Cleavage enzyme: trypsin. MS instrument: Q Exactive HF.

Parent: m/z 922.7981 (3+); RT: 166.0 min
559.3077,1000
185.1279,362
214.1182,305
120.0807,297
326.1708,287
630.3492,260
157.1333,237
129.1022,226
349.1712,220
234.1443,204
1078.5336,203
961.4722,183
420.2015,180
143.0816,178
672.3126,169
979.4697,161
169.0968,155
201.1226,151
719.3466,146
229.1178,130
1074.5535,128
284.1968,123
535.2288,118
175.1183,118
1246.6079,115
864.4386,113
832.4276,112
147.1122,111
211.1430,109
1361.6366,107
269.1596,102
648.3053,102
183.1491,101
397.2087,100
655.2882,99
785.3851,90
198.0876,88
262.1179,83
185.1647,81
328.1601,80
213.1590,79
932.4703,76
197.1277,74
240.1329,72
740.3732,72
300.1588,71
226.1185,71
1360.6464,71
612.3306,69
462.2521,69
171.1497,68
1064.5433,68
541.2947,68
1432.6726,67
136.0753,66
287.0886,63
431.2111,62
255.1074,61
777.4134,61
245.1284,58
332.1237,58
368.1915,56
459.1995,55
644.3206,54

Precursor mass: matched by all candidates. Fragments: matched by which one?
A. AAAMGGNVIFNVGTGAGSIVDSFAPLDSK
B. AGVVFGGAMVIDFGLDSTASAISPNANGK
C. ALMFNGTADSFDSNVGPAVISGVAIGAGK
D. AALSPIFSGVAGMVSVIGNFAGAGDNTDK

A
Ion types: b and y; matched: 17 for A, 1 for B, 2 for C and 2 for D.

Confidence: confident
Peaks accounted for: 120.0807 [F immonium], 129.1022 [y1-H2O], 143.0816 [b2], 147.1122 [y1], 169.0968 [internal AP], 183.1491 [internal PL-CO], 185.1647 [internal VI-CO], 201.1226 [internal SI], 211.1430 [internal PL], 213.1590 [internal VI], 214.1182 [b3], 229.1178 [internal LD], 234.1443 [y2], 262.1179 [internal FN], 326.1708 [internal PLD], 328.1601 [internal GGNV], 349.1712 [y3], 397.2087 [internal APLD], 459.1995 [b6], 462.2521 [y4], 541.2947 [y5-H2O], 559.3077 [y5], 612.3306 [y6-H2O], 630.3492 [y6], 644.3206 [a8], 655.2882 [b8-NH3], 672.3126 [b8], 777.4134 [y7], 785.3851 [b9], 864.4386 [y8], 932.4703 [b10], 961.4722 [y9-H2O], 979.4697 [y9], 1078.5336 [y10], 1360.6464 [b15]